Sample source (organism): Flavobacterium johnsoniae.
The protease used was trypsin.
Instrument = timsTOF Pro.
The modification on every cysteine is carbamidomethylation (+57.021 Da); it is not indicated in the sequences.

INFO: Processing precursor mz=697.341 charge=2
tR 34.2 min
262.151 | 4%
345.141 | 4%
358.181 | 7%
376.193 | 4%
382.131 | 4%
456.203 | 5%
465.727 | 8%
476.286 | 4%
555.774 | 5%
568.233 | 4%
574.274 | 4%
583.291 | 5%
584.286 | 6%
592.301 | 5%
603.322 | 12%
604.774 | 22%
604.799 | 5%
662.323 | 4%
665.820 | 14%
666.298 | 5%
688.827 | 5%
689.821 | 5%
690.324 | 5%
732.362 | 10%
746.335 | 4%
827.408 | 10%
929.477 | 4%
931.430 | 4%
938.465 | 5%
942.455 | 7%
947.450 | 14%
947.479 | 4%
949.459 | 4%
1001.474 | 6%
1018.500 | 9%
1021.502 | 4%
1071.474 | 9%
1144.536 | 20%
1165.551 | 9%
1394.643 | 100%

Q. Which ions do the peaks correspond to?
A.
mz,ion
345.141,internal NTE
358.181,b3-H2O
376.193,b3
465.727,y8-NH3 2+
574.274,y10-H2O 2+
583.291,y10 2+
603.322,y5
662.323,b6
688.827,parent-NH3 2+
732.362,y6
947.450,y8
1001.474,b9-NH3
1018.500,b9
1165.551,y10

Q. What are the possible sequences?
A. EVFANTENLSNR
Confidence in the match: 0.99